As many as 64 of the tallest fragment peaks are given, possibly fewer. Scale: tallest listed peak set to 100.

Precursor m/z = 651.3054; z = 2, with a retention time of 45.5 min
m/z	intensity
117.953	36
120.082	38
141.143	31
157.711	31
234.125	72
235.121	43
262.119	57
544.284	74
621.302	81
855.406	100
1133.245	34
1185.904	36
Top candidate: NFGQPHPEGYR
How sure: 90%
Theoretical neutral mass: 1300.5949 Da
Bond coverage: 3 of 10
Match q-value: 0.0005
Protein match: Acetyl-coenzyme A carboxylase carboxyl transferase subunit alpha (accA, Q04M48)
Precursor neutral mass: 1300.596 Da
Order taken from the database: N1-F2, G3-Q4, P5-H6, P7-R11
Labelled peaks:
y7+: 855.406
y5+: 621.302
a2+: 234.125
b2+: 262.119
int. PH: 235.121
imm. F: 120.082

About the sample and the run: Species listed for the study: Streptococcus pneumoniae TIGR4 and Streptococcus pneumoniae D39. Cleaved with trypsin. These spectra were measured on Q Exactive HF.